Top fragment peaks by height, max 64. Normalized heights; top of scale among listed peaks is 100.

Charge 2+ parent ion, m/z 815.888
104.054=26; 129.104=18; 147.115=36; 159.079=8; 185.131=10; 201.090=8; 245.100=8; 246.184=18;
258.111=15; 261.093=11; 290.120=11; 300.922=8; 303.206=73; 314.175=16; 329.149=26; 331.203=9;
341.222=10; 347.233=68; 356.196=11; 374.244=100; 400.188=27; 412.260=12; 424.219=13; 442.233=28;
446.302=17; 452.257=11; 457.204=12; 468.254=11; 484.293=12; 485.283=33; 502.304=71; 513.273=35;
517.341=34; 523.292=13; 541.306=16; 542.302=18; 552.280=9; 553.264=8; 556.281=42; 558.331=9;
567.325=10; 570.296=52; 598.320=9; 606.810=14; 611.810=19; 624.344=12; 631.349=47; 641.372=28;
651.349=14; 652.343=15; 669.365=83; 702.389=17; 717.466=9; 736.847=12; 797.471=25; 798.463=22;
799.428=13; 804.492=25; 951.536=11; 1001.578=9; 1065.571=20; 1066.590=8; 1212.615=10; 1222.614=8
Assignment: SAMEM(ox)NM(ox)STVAVTVK
ID confidence: 99%
Not ruled out: nothing close
Modified residues: oxidation on M5 and oxidation on M7; Theoretical neutral mass: 1629.7412 Da; Bond coverage: 12 of 14; Organism: Leuconostoc gelidum; Measured neutral mass: 1629.761 Da; Order taken from the database: S1-A2, T9-V10
Fragment matches: y1 at 147.115 | y2 at 246.184 | y3 at 347.233 | y4 at 446.302 | y5 at 517.341 | y7 at 717.466 | y8 at 804.492 | y9 at 951.536 | y10 at 1065.571 | y11 at 1212.615 | y11(2+) at 606.810 | y13(2+) at 736.847 | b2 at 159.079 | b3 at 290.120 | y1-H2O at 129.104 | y10-CH4SO at 1001.578 | Imm-M at 104.054

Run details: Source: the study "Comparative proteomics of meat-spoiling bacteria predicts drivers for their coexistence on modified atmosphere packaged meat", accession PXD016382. The sample: material: bacterial cells; medium: meat simulation medium; time: exponential growth phase. Digestion enzyme: trypsin. Acquisition: HCD on Q Exactive HF-X.